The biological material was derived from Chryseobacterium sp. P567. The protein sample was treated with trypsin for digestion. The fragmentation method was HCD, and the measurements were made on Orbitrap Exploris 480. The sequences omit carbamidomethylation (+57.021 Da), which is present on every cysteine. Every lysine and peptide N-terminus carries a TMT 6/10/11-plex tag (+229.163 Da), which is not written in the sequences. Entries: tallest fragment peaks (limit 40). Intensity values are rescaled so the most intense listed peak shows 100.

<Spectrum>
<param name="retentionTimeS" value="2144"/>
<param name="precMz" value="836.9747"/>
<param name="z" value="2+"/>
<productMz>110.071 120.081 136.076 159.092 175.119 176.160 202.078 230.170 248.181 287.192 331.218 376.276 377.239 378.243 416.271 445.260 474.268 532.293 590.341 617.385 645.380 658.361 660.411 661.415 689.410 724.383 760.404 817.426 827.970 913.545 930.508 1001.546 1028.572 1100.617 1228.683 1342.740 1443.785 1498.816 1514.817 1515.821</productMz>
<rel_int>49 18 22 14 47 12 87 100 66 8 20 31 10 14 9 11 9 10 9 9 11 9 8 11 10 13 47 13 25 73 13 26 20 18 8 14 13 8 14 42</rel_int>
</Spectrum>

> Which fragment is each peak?
- y1, 175.119
- tag ion, 230.170
- b1, 331.218
- b2, 445.260
- y4, 474.268
- b3, 532.293
- a4, 617.385
- b4, 645.380
- b5, 760.404
- b6, 817.426
- prec-H2O++, 827.970
- y9, 913.545
- b7, 930.508
- b8, 1001.546
- y10, 1028.572
- b9, 1100.617
- y12, 1228.683
- y13, 1342.740
- b13, 1498.816

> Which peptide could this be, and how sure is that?
TNSIN(+0.98)GLAVVGLER, 99%

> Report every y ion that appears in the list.
y1, y4, y9, y10, y12 and y13.